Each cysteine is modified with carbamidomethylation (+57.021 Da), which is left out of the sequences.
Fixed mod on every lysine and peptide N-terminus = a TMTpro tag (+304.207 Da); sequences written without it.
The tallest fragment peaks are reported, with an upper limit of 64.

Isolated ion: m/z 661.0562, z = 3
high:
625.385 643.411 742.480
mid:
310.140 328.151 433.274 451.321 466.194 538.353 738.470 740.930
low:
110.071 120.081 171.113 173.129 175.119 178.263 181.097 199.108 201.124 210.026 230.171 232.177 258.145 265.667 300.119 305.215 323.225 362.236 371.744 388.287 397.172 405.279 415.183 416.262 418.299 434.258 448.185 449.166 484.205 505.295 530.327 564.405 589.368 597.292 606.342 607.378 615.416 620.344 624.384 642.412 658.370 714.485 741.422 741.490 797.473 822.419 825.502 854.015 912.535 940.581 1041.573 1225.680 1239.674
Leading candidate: GAPIVPTESSISSK
Confidence in the match: high, 99%
Mods: only the fixed ones | Formula: C75[13C]14H151N17[15N]4O28 | Theoretical neutral mass: 1980.1389 Da | Share of listed intensity explained: 76% | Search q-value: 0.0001 | Source protein: Nascent polypeptide-associated complex subunit alpha, muscle-specific form (Naca, P70670) | Position in protein: 768-781 | Neutral mass: 1980.147 Da | Residues whose order the peaks leave open: P6-T7
Fragment ions: 742.480 [b5+], 625.385 [y3+], 643.411 [b4+], 451.321 [y1+], 433.274 [b2+], 538.353 [y2+], 310.140 [internal PTE-H2O], 328.151 [internal PTE], 738.470 [y4+], 615.416 [a4+], 181.097 [internal PT-H2O], 714.485 [a5+], 199.108 [internal PT], 825.502 [y5+], 912.535 [y6+], 415.183 [internal PTES], 305.215 [intact tag], 171.113 [internal PT-CO], 1225.680 [b10-H2O+], 362.236 [b1+], 1239.674 [y9+], 530.327 [b3+], 607.378 [y3-H2O+], 1041.573 [y7+], 405.279 [a2+], 201.124 [internal SI], 620.344 [y9++], 173.129 [internal SI-CO], 940.581 [b7+]

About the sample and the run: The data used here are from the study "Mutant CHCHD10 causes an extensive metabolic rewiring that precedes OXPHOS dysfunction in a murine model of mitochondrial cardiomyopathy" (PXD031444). The specimen is from Mus musculus. Conditions of this sample: material: heart. The proteins underwent trypsin digestion. MS/MS on Orbitrap Fusion Lumos, fragmentation by HCD.